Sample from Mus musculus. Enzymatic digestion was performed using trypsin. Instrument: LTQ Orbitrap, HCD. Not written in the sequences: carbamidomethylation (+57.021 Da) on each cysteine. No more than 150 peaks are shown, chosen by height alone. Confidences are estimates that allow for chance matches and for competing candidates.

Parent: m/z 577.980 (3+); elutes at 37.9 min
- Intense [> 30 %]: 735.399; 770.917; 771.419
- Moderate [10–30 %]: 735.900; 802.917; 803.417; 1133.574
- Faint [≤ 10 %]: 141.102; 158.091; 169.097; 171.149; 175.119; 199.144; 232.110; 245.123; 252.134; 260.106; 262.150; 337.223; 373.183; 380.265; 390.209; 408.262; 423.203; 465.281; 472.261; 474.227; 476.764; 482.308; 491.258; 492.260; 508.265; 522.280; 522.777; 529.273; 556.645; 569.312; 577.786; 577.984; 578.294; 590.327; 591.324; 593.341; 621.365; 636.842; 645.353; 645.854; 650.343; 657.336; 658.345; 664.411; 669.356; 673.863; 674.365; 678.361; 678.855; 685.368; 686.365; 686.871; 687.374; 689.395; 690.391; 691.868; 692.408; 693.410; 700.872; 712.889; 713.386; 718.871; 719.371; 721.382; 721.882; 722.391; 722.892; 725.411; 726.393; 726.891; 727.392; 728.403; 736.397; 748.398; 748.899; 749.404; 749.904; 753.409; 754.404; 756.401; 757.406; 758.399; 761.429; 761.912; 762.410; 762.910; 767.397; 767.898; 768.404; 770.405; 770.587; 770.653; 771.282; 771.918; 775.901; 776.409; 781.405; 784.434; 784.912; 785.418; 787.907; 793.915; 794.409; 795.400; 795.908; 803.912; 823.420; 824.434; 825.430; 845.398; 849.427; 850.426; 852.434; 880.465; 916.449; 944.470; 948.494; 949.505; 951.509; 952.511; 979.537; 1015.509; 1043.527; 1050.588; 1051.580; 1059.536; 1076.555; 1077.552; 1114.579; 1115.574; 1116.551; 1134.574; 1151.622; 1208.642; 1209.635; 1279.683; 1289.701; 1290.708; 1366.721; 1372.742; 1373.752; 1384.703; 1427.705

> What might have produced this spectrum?
* (+28.03)-VAPM(+15.99)K(+28.03)GQVCVVTGASR (0.90)

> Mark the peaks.
y_1 (175.119), y_2 (262.150), y_4 (390.209), y_5 (491.258), y_6 (590.327), y_7 (689.395), y_8 (849.427), y_9 (948.494), y_10 (1076.555), y_11 (1133.574), y_12 (1289.701), y_12++ (645.353), y_13++ (718.871), y_14++ (767.397), y_15++ (802.917), b_2 (199.144), b_7 (784.434), y_1-NH3 (158.091), y_2-NH3 (245.123), y_4-NH3 (373.183), y_5-NH3 (474.227), y_11-H2O (1115.574), y_11-NH3 (1116.551), y_12-NH3++ (636.842), y_13-CH4SO (1372.742), y_13-CH4SO++ (686.871), y_14-CH4SO++ (735.399), y_14-H2O++ (758.399), y_15-CH4SO++ (770.917), y_15-H2O++ (793.915), b_9-CH4SO (979.537), b_13-NH3++ (691.868), b_14-H2O++ (726.891), b_15-H2O++ (770.405), a_2 (171.149), parent-CH4SO+++ (556.645), parent+++ (577.984), internal APM(+15.99)K(+28.03) (472.261), internal PM(+15.99)K(+28.03)GQV (685.368), y_5 iso1 (492.260), y_12++ iso1 (645.854), internal PM(+15.99)K(+28.03)GQV iso1 (686.365), y_13-CH4SO++ iso1 (687.374), y_13++ iso1 (719.371), b_14-H2O++ iso1 (727.392), y_14-CH4SO++ iso1 (735.900), y_14-CH4SO++ iso2 (736.397), y_14++ iso1 (767.898), y_14++ iso2 (768.404), y_15-CH4SO++ iso1 (771.419), y_15-CH4SO++ iso2 (771.918), y_15++ iso1 (803.417), y_15++ iso2 (803.912), y_8 iso1 (850.426), y_9 iso1 (949.505), y_10 iso1 (1077.552), y_11 iso1 (1134.574), y_12 iso1 (1290.708), y_13-CH4SO iso1 (1373.752)

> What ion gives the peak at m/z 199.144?
m/z 199.144: b_2, the first 2 residues (VA), charge 1+.

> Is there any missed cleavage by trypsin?
The peptide contains none.